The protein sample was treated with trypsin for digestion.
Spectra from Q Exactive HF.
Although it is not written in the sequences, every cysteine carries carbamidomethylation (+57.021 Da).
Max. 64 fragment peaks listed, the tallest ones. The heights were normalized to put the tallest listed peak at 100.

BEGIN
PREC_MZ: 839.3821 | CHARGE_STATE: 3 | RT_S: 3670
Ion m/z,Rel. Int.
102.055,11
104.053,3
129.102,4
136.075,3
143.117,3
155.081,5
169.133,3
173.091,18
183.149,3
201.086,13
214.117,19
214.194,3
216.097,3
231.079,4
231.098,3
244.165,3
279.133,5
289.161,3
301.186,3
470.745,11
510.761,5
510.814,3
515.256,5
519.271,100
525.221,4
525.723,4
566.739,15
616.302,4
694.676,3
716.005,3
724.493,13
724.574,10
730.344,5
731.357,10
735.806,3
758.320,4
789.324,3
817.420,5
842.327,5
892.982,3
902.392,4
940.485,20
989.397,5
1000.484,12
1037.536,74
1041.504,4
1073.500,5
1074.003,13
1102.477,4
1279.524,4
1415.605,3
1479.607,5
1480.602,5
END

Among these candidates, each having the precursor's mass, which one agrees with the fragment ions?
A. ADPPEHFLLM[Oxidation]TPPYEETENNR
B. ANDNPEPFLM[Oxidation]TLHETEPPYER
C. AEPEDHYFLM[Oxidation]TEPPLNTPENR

C (AEPEDHYFLM[Oxidation]TEPPLNTPENR). Counting the matched b and y ions gives 2 for A, 0 for B and 13 for C.

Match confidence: 0.99
Assigned peaks: 289.16 is y2+ +NR, 515.26 is y4+ +PE, 616.30 is y5+ +T, 730.34 is y6+ +N, 940.49 is y8+ +PL, 470.75 is y8++, 1037.54 is y9+ +P, 519.27 is y9++, 201.09 is b2+ +AE, 842.33 is b7+, 989.40 is b8+ +F, 1102.48 is b9+ +L, 1479.61 is b12+ +M[Oxidation]TE, 510.76 is y9-NH3++, 1415.61 is b12-CH4SO+, 173.09 is a2+, 216.10 is int NT, 231.10 is int TE, 789.32 is int PEDHYF, 102.06 is immonium E, 104.05 is immonium M, 136.08 is immonium Y, 1480.60 is b12+ 13C